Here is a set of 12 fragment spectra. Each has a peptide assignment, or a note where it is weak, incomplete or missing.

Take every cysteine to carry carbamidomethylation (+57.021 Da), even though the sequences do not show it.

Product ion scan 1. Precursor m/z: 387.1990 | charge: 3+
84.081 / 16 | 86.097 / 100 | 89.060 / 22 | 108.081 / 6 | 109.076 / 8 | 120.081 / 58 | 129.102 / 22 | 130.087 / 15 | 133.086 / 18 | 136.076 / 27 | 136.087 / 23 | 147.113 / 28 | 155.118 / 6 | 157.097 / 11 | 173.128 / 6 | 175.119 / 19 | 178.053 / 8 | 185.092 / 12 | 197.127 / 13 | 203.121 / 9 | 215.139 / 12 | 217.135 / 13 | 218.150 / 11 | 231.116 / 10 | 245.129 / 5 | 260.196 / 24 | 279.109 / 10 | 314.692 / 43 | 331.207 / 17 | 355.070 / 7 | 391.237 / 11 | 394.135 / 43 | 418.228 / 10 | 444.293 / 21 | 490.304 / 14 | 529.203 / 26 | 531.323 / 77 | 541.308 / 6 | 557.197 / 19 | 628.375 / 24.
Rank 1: [Delta:H(2)C(2)]-HDDYLVMLK
ID confidence: 85%
Other possibilities: something unlisted, 15%
Modified residues: an acetaldehyde adduct on the N-terminus | Cleavages seen: 7 of 8 | Stretches of unproven order: H1-D2
Marked peaks:
84.081 / 16 immonium K-NH3 | 86.097 / 100 immonium L/I | 89.060 / 22 n/a | 108.081 / 6 n/a | 109.076 / 8 n/a | 120.081 / 58 n/a | 129.102 / 22 y1-H2O | 130.087 / 15 y1-NH3 | 133.086 / 18 n/a | 136.076 / 27 immonium Y | 136.087 / 23 a1 | 147.113 / 28 y1 | 155.118 / 6 n/a | 157.097 / 11 n/a | 173.128 / 6 n/a | 175.119 / 19 n/a | 178.053 / 8 n/a | 185.092 / 12 n/a | 197.127 / 13 n/a | 203.121 / 9 n/a | 215.139 / 12 n/a | 217.135 / 13 n/a | 218.150 / 11 n/a | 231.116 / 10 n/a | 245.129 / 5 n/a | 260.196 / 24 y2 | 279.109 / 10 b2 | 314.692 / 43 n/a | 331.207 / 17 n/a | 355.070 / 7 n/a | 391.237 / 11 y3 | 394.135 / 43 b3 | 418.228 / 10 n/a | 444.293 / 21 n/a | 490.304 / 14 y4 | 529.203 / 26 a4 | 531.323 / 77 n/a | 541.308 / 6 n/a | 557.197 / 19 b4 | 628.375 / 24 n/a.

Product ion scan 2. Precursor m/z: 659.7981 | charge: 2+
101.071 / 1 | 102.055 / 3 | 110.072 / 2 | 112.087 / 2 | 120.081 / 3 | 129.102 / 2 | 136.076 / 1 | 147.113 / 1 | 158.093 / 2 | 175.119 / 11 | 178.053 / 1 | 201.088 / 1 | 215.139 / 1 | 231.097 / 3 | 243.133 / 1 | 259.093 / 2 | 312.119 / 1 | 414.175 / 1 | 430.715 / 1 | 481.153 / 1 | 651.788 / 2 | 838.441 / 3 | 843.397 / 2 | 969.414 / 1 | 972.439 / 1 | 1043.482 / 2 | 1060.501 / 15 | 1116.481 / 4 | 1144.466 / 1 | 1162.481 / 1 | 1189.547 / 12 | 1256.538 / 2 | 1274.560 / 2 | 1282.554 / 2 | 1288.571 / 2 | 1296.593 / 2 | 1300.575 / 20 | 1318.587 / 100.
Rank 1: EEAESTLQSFR with a sodium ion in place of a proton (+21.982 Da) (unlocalised)
ID confidence: 40%
Other possibilities: something unlisted, 60%
Marked peaks:
101.071 / 1 immonium Q | 102.055 / 3 a1 | 110.072 / 2 n/a | 112.087 / 2 immonium R-NH3 | 120.081 / 3 immonium F | 129.102 / 2 n/a | 136.076 / 1 n/a | 147.113 / 1 n/a | 158.093 / 2 y1-NH3 | 175.119 / 11 y1 | 178.053 / 1 n/a | 201.088 / 1 n/a | 215.139 / 1 n/a | 231.097 / 3 a2 | 243.133 / 1 n/a | 259.093 / 2 b2 | 312.119 / 1 b3-H2O | 414.175 / 1 n/a | 430.715 / 1 n/a | 481.153 / 1 b4 | 651.788 / 2 n/a | 838.441 / 3 y7 | 843.397 / 2 n/a | 969.414 / 1 n/a | 972.439 / 1 y8-NH3 | 1043.482 / 2 y9-NH3 | 1060.501 / 15 y9 | 1116.481 / 4 a10 | 1144.466 / 1 b10 | 1162.481 / 1 n/a | 1189.547 / 12 y10 | 1256.538 / 2 n/a | 1274.560 / 2 n/a | 1282.554 / 2 n/a | 1288.571 / 2 n/a | 1296.593 / 2 n/a | 1300.575 / 20 n/a | 1318.587 / 100 precursor.

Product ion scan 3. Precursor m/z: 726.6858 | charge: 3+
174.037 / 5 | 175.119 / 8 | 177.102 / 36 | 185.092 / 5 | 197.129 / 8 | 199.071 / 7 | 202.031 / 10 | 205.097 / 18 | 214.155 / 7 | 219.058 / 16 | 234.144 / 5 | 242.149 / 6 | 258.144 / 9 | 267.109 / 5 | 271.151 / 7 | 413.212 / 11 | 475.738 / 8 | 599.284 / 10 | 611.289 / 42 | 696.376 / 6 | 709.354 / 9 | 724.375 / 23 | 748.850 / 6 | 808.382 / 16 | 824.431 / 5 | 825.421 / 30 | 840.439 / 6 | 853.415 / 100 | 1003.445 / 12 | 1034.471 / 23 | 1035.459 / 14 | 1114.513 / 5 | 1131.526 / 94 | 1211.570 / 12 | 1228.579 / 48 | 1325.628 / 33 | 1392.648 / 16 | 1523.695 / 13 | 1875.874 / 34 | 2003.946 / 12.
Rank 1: GGRPNEIEPPPPEMPPWQK and a sodium ion in place of a proton (+21.982 Da), position not fixed by the fragments
ID confidence: 90%
Marked peaks:
174.037 / 5 n/a | 175.119 / 8 n/a | 177.102 / 36 n/a | 185.092 / 5 n/a | 197.129 / 8 n/a | 199.071 / 7 n/a | 202.031 / 10 n/a | 205.097 / 18 n/a | 214.155 / 7 n/a | 219.058 / 16 n/a | 234.144 / 5 n/a | 242.149 / 6 n/a | 258.144 / 9 y2-NH3 | 267.109 / 5 n/a | 271.151 / 7 b3 | 413.212 / 11 n/a | 475.738 / 8 b9^2+ | 599.284 / 10 n/a | 611.289 / 42 b6 | 696.376 / 6 a7 | 709.354 / 9 n/a | 724.375 / 23 b7 | 748.850 / 6 n/a | 808.382 / 16 n/a | 824.431 / 5 n/a | 825.421 / 30 a8 | 840.439 / 6 n/a | 853.415 / 100 b8 | 1003.445 / 12 n/a | 1034.471 / 23 y8 | 1035.459 / 14 n/a | 1114.513 / 5 n/a | 1131.526 / 94 y9 | 1211.570 / 12 n/a | 1228.579 / 48 y10 | 1325.628 / 33 y11 | 1392.648 / 16 b13 | 1523.695 / 13 b14 | 1875.874 / 34 n/a | 2003.946 / 12 n/a.

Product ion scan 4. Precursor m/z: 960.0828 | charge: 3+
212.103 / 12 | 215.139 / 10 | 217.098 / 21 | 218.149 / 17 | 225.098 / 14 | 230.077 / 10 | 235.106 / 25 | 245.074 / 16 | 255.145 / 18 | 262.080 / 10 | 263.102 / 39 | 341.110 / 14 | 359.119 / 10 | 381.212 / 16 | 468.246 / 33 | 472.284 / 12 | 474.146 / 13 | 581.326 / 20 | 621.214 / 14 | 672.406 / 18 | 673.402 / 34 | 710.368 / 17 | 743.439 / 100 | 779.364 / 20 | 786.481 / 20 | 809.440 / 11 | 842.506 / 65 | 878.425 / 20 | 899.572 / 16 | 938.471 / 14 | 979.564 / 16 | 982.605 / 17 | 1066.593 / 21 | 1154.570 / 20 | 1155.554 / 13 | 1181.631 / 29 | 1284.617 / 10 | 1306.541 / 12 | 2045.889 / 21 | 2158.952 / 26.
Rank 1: FDENDVITCFANFETDEVELSYAK plus a sodium ion in place of a proton (+21.982 Da), site not determined
ID confidence: 90%
Marked peaks:
212.103 / 12 n/a | 215.139 / 10 n/a | 217.098 / 21 n/a | 218.149 / 17 y2 | 225.098 / 14 n/a | 230.077 / 10 n/a | 235.106 / 25 a2 | 245.074 / 16 n/a | 255.145 / 18 n/a | 262.080 / 10 n/a | 263.102 / 39 b2 | 341.110 / 14 internal DEN-H2O | 359.119 / 10 internal DEN | 381.212 / 16 y3 | 468.246 / 33 y4 | 472.284 / 12 n/a | 474.146 / 13 internal DEND | 581.326 / 20 y5 | 621.214 / 14 b5 | 672.406 / 18 n/a | 673.402 / 34 n/a | 710.368 / 17 y6 | 743.439 / 100 n/a | 779.364 / 20 n/a | 786.481 / 20 n/a | 809.440 / 11 y7 | 842.506 / 65 n/a | 878.425 / 20 n/a | 899.572 / 16 n/a | 938.471 / 14 y8 | 979.564 / 16 n/a | 982.605 / 17 n/a | 1066.593 / 21 n/a | 1154.570 / 20 y10 | 1155.554 / 13 n/a | 1181.631 / 29 n/a | 1284.617 / 10 n/a | 1306.541 / 12 n/a | 2045.889 / 21 y17 | 2158.952 / 26 y18.

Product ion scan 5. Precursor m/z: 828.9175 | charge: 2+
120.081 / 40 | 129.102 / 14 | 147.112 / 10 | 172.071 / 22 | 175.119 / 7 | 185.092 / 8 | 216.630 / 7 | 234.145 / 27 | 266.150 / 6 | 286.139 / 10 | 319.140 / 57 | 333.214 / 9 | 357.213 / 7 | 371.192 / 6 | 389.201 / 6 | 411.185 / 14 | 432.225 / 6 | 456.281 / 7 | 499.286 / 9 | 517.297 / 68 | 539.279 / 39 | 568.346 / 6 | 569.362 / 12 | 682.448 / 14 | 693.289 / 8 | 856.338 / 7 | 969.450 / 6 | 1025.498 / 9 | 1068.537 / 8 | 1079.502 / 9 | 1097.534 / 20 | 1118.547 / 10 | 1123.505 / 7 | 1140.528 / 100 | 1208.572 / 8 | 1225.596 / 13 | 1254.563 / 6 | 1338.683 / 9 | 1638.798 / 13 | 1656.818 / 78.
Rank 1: NGFIQSLKDDPSVSK + a sodium ion in place of a proton (+21.982 Da) (site open)
ID confidence: 90%
Marked peaks:
120.081 / 40 immonium F | 129.102 / 14 y1-H2O | 147.112 / 10 y1 | 172.071 / 22 b2 | 175.119 / 7 n/a | 185.092 / 8 internal PS | 216.630 / 7 n/a | 234.145 / 27 y2 | 266.150 / 6 n/a | 286.139 / 10 n/a | 319.140 / 57 b3 | 333.214 / 9 y3 | 357.213 / 7 internal LKD | 371.192 / 6 internal PSVS | 389.201 / 6 n/a | 411.185 / 14 n/a | 432.225 / 6 b4 | 456.281 / 7 n/a | 499.286 / 9 y5-H2O | 517.297 / 68 y5 | 539.279 / 39 n/a | 568.346 / 6 n/a | 569.362 / 12 n/a | 682.448 / 14 n/a | 693.289 / 8 n/a | 856.338 / 7 n/a | 969.450 / 6 n/a | 1025.498 / 9 n/a | 1068.537 / 8 n/a | 1079.502 / 9 n/a | 1097.534 / 20 y10 | 1118.547 / 10 n/a | 1123.505 / 7 b10-NH3 | 1140.528 / 100 b10 | 1208.572 / 8 y11-NH3 | 1225.596 / 13 y11 | 1254.563 / 6 n/a | 1338.683 / 9 y12 | 1638.798 / 13 n/a | 1656.818 / 78 precursor.

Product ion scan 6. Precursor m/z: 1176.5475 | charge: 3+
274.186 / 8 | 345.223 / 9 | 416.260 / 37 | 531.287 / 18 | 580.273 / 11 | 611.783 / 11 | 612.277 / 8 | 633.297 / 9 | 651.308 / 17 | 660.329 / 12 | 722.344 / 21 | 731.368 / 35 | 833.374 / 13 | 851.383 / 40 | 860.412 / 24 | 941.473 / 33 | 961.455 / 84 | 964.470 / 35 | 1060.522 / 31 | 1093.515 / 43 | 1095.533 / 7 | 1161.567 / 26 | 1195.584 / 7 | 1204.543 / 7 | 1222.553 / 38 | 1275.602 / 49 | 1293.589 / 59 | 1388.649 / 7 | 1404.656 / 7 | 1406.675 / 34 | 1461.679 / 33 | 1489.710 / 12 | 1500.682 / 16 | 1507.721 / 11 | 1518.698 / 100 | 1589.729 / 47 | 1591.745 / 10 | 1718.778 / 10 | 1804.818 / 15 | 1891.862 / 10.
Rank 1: ELAHEAAELEEALTQ[Deamidated]SSQAGGENTVTEAEDAAVR
ID confidence: 45%
Other possibilities: ELAHEAAELEEALTQSSQAGGENTVTEAEDAAVR isolated at M+1, 30%; ELAHEAAELEEALTQSSQ[Deamidated]AGGENTVTEAEDAAVR, 15%
A deamidated peptide is hard to tell from a heavier isotope of the unmodified one.
Marked peaks, assuming the first:
274.186 / 8 y2 | 345.223 / 9 y3 | 416.260 / 37 y4 | 531.287 / 18 y5 | 580.273 / 11 b5 | 611.783 / 11 b11^2+ | 612.277 / 8 n/a | 633.297 / 9 b6-H2O | 651.308 / 17 b6 | 660.329 / 12 y6 | 722.344 / 21 b7 | 731.368 / 35 y7 | 833.374 / 13 b8-H2O | 851.383 / 40 b8 | 860.412 / 24 y8 | 941.473 / 33 n/a | 961.455 / 84 y9 | 964.470 / 35 b9 | 1060.522 / 31 y10 | 1093.515 / 43 b10 | 1095.533 / 7 n/a | 1161.567 / 26 y11 | 1195.584 / 7 n/a | 1204.543 / 7 b11-H2O | 1222.553 / 38 b11 | 1275.602 / 49 y12 | 1293.589 / 59 b12 | 1388.649 / 7 n/a | 1404.656 / 7 y13 | 1406.675 / 34 b13 | 1461.679 / 33 y14 | 1489.710 / 12 b14-H2O | 1500.682 / 16 y15-H2O | 1507.721 / 11 b14 | 1518.698 / 100 y15 | 1589.729 / 47 y16 | 1591.745 / 10 n/a | 1718.778 / 10 n/a | 1804.818 / 15 y18 | 1891.862 / 10 y19.

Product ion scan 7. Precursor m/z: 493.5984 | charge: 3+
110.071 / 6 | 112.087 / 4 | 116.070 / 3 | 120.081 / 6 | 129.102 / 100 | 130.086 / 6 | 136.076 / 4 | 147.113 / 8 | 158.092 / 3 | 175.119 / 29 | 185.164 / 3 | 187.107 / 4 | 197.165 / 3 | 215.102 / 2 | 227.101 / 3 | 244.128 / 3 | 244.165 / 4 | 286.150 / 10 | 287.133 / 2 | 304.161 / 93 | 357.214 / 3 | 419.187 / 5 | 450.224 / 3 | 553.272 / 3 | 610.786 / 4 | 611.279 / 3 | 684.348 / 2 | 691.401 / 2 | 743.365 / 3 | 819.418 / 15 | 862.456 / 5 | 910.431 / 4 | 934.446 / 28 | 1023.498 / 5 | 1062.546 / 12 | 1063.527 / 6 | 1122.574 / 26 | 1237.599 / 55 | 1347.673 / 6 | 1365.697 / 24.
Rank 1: LKDVLLQVEDER, carrying a sodium ion in place of a proton (+21.982 Da) at an undetermined site
ID confidence: 90%
Marked peaks:
110.071 / 6 n/a | 112.087 / 4 immonium R-NH3 | 116.070 / 3 n/a | 120.081 / 6 n/a | 129.102 / 100 n/a | 130.086 / 6 n/a | 136.076 / 4 n/a | 147.113 / 8 n/a | 158.092 / 3 y1-NH3 | 175.119 / 29 y1 | 185.164 / 3 n/a | 187.107 / 4 internal DV-CO | 197.165 / 3 n/a | 215.102 / 2 internal DV | 227.101 / 3 n/a | 244.128 / 3 internal KD | 244.165 / 4 n/a | 286.150 / 10 y2-H2O | 287.133 / 2 y2-NH3 | 304.161 / 93 y2 | 357.214 / 3 b3 | 419.187 / 5 y3 | 450.224 / 3 n/a | 553.272 / 3 y9-NH3^2+ | 610.786 / 4 y10-NH3^2+ | 611.279 / 3 n/a | 684.348 / 2 n/a | 691.401 / 2 n/a | 743.365 / 3 n/a | 819.418 / 15 n/a | 862.456 / 5 n/a | 910.431 / 4 n/a | 934.446 / 28 n/a | 1023.498 / 5 y8 | 1062.546 / 12 n/a | 1063.527 / 6 n/a | 1122.574 / 26 y9 | 1237.599 / 55 y10 | 1347.673 / 6 y11-H2O | 1365.697 / 24 y11.

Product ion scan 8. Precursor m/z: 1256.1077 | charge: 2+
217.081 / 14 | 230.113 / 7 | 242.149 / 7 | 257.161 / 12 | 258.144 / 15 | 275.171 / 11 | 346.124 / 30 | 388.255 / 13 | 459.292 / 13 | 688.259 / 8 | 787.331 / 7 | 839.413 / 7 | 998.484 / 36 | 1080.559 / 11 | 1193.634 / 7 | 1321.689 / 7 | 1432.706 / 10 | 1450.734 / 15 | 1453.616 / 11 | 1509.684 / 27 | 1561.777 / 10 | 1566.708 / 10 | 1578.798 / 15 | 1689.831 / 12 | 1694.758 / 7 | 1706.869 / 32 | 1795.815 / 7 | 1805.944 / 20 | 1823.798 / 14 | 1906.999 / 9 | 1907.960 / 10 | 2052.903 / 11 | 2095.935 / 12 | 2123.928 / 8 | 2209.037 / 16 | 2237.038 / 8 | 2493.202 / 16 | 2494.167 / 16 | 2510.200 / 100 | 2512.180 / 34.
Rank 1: unidentified

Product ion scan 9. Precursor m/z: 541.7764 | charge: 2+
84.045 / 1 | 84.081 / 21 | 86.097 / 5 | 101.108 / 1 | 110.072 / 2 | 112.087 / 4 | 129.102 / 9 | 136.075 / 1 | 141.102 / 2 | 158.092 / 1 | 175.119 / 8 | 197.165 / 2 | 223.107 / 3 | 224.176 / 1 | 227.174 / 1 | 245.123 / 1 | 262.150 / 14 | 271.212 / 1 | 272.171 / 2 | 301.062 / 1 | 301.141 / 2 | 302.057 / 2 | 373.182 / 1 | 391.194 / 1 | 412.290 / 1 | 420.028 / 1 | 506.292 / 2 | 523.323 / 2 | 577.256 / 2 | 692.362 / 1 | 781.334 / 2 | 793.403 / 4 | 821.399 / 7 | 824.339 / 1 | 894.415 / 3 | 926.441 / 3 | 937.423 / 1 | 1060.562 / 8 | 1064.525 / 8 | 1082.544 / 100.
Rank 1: KLLEGEESR + a sodium ion in place of a proton (+21.982 Da) (site open)
ID confidence: 90%
Marked peaks:
84.045 / 1 immonium E-H2O | 84.081 / 21 immonium K-NH3 | 86.097 / 5 immonium L/I | 101.108 / 1 a1 | 110.072 / 2 n/a | 112.087 / 4 immonium R-NH3 | 129.102 / 9 n/a | 136.075 / 1 n/a | 141.102 / 2 n/a | 158.092 / 1 y1-NH3 | 175.119 / 8 y1 | 197.165 / 2 n/a | 223.107 / 3 n/a | 224.176 / 1 b2-H2O | 227.174 / 1 n/a | 245.123 / 1 y2-NH3 | 262.150 / 14 y2 | 271.212 / 1 n/a | 272.171 / 2 n/a | 301.062 / 1 n/a | 301.141 / 2 n/a | 302.057 / 2 n/a | 373.182 / 1 y3-H2O | 391.194 / 1 y3 | 412.290 / 1 n/a | 420.028 / 1 n/a | 506.292 / 2 b4 | 523.323 / 2 n/a | 577.256 / 2 y5 | 692.362 / 1 b6 | 781.334 / 2 n/a | 793.403 / 4 a7 | 821.399 / 7 b7 | 824.339 / 1 y7-NH3 | 894.415 / 3 n/a | 926.441 / 3 n/a | 937.423 / 1 y8-NH3 | 1060.562 / 8 n/a | 1064.525 / 8 n/a | 1082.544 / 100 precursor.

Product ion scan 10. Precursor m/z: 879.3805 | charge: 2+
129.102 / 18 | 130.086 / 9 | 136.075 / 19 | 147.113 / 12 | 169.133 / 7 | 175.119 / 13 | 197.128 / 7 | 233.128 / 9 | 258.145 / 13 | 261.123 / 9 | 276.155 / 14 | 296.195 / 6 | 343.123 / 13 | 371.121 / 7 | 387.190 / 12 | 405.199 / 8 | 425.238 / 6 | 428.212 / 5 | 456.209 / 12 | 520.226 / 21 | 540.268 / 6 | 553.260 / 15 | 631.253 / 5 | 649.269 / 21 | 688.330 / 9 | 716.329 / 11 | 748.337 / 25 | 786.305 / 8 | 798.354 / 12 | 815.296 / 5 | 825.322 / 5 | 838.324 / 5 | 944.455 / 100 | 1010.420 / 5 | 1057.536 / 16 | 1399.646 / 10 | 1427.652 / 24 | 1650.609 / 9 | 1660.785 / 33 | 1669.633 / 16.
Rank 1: YPS[Phospho]GSELPVVEDEEK
ID confidence: 50%
Other possibilities: YPSGS[Phospho]ELPVVEDEEK, 45%
These differ only in where the modification sits.
Marked peaks, assuming the first:
129.102 / 18 y1-H2O | 130.086 / 9 y1-NH3 | 136.075 / 19 immonium Y | 147.113 / 12 y1 | 169.133 / 7 internal PV-CO | 175.119 / 13 n/a | 197.128 / 7 internal PV | 233.128 / 9 a2 | 258.145 / 13 y2-H2O | 261.123 / 9 b2 | 276.155 / 14 y2 | 296.195 / 6 internal PVV | 343.123 / 13 n/a | 371.121 / 7 n/a | 387.190 / 12 y3-H2O | 405.199 / 8 y3 | 425.238 / 6 internal PVVE | 428.212 / 5 n/a | 456.209 / 12 n/a | 520.226 / 21 y4 | 540.268 / 6 internal PVVED | 553.260 / 15 n/a | 631.253 / 5 y5-H2O | 649.269 / 21 y5 | 688.330 / 9 n/a | 716.329 / 11 b7-H3PO4 | 748.337 / 25 y6 | 786.305 / 8 n/a | 798.354 / 12 n/a | 815.296 / 5 n/a | 825.322 / 5 n/a | 838.324 / 5 n/a | 944.455 / 100 y8 | 1010.420 / 5 b9 | 1057.536 / 16 y9 | 1399.646 / 10 y13-H3PO4 | 1427.652 / 24 n/a | 1650.609 / 9 n/a | 1660.785 / 33 n/a | 1669.633 / 16 n/a.

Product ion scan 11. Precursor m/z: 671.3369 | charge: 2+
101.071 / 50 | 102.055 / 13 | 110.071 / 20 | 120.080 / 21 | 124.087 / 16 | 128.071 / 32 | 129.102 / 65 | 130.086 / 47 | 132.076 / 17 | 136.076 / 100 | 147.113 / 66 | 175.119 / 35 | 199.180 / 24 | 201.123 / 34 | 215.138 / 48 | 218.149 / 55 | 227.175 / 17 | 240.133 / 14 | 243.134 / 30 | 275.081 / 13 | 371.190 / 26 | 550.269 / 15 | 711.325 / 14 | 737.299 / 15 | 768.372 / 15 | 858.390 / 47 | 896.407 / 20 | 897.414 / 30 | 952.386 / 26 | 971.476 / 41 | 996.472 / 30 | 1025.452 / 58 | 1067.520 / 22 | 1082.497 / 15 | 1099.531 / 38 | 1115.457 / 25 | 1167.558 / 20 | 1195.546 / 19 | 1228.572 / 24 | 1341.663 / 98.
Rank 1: LEQLFQDEVAK with a sodium ion in place of a proton (+21.982 Da) (unlocalised)
ID confidence: 90%
Marked peaks:
101.071 / 50 immonium Q | 102.055 / 13 immonium E | 110.071 / 20 n/a | 120.080 / 21 immonium F | 124.087 / 16 n/a | 128.071 / 32 n/a | 129.102 / 65 y1-H2O | 130.086 / 47 y1-NH3 | 132.076 / 17 n/a | 136.076 / 100 n/a | 147.113 / 66 y1 | 175.119 / 35 n/a | 199.180 / 24 n/a | 201.123 / 34 y2-NH3 | 215.138 / 48 a2 | 218.149 / 55 y2 | 227.175 / 17 n/a | 240.133 / 14 n/a | 243.134 / 30 b2 | 275.081 / 13 n/a | 371.190 / 26 b3 | 550.269 / 15 y9^2+ | 711.325 / 14 y6 | 737.299 / 15 n/a | 768.372 / 15 n/a | 858.390 / 47 y7 | 896.407 / 20 b7 | 897.414 / 30 n/a | 952.386 / 26 n/a | 971.476 / 41 y8 | 996.472 / 30 n/a | 1025.452 / 58 b8 | 1067.520 / 22 n/a | 1082.497 / 15 y9-NH3 | 1099.531 / 38 y9 | 1115.457 / 25 n/a | 1167.558 / 20 a10 | 1195.546 / 19 b10 | 1228.572 / 24 y10 | 1341.663 / 98 precursor.

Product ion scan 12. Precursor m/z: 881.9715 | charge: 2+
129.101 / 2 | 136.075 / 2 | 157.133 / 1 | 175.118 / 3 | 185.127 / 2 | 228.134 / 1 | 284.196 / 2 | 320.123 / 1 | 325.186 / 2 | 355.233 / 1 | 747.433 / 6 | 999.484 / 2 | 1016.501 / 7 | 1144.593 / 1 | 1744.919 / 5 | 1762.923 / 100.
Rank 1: AIVAIENPADVSVISSR with a sodium ion in place of a proton (+21.982 Da) (unlocalised)
ID confidence: 40%
Other possibilities: something unlisted, 60%
Marked peaks:
129.101 / 2 n/a | 136.075 / 2 n/a | 157.133 / 1 a2 | 175.118 / 3 y1 | 185.127 / 2 b2 | 228.134 / 1 n/a | 284.196 / 2 b3 | 320.123 / 1 n/a | 325.186 / 2 n/a | 355.233 / 1 b4 | 747.433 / 6 y7 | 999.484 / 2 n/a | 1016.501 / 7 b10 | 1144.593 / 1 y11 | 1744.919 / 5 n/a | 1762.923 / 100 precursor.

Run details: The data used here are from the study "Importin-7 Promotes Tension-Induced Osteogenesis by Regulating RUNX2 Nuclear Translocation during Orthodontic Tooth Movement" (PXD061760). Species: Rattus norvegicus. Cleavage enzyme: trypsin. Instrument: Q Exactive. The software merged each recognised isotope cluster into one peak at charge 1.